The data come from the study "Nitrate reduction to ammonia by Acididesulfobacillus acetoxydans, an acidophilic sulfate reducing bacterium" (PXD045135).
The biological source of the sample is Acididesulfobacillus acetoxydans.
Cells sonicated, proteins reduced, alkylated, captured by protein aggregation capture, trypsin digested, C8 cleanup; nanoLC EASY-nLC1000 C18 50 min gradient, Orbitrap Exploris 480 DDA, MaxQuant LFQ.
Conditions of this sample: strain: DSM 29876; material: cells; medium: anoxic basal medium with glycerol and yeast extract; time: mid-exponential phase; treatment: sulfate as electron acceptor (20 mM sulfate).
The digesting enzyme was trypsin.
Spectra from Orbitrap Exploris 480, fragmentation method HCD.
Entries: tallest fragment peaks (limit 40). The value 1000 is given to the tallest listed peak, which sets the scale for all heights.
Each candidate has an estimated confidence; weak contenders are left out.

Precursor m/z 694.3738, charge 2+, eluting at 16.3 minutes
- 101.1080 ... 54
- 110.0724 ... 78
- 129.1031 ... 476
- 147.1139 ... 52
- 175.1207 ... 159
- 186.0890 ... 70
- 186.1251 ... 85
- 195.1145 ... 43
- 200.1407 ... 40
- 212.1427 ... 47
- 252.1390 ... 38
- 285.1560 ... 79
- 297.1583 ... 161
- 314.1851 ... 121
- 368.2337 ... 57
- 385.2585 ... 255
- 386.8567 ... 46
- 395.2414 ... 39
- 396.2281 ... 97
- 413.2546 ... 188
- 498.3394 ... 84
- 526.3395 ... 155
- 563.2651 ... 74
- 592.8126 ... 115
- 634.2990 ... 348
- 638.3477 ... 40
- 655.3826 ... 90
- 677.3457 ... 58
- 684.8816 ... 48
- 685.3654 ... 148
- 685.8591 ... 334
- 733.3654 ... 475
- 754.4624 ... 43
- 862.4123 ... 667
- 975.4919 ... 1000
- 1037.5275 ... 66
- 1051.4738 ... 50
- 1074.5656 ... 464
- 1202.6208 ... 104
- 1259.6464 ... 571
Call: KGQVLEVAD(-h2o)GYAR (highly likely, 85%); alternatively anything else (less likely, 15%)
PTMs: dehydration on D9 | Molecular formula: C61H98N18O19 | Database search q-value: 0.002 | Precursor neutral mass: 1386.733 Da | Order not fixed by the main ion series: D9-A12
Interpreted peaks: 175.12 -> y1, 563.27 -> y5, 634.30 -> y6, 733.37 -> y7, 862.41 -> y8, 975.49 -> y9, 1074.57 -> y10, 1202.62 -> y11, 1259.65 -> y12, 186.13 -> b2, 314.19 -> b3, 413.25 -> b4, 526.34 -> b5, 655.38 -> b6, 592.81 -> y11-H2O++, 297.16 -> b3-NH3, 395.24 -> b4-H2O, 396.23 -> b4-NH3, 101.11 -> a1, 385.26 -> a4, 685.37 -> precursor-H2O++, 685.86 -> precursor-NH3++, 186.09 -> int. GQ, 285.16 -> int. GQV